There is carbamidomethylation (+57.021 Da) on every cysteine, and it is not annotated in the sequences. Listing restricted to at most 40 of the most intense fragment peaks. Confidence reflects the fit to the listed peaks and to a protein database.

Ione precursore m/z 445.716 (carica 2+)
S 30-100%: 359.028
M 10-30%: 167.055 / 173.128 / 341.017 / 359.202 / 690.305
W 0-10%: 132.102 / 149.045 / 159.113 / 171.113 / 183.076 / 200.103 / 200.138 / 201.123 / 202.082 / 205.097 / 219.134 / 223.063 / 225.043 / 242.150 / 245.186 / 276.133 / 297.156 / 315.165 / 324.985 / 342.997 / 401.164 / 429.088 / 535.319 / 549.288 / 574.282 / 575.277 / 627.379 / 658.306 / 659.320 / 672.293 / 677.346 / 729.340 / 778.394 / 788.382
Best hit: TVDTDPSR (prob. 0.55)
Precursor neutral mass: 889.417 Da
Annotation:
- 173.13: a2
- 201.12: b2
- 359.20: y3
- 401.16: int. TDPS
- 575.28: y5
- 672.29: y6-H2O
- 690.31: y6

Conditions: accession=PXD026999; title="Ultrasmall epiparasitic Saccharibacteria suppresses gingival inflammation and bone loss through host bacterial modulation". Derived from Schaalia odontolytica. Proteins were cut into peptides with trypsin. Measured on Orbitrap Fusion.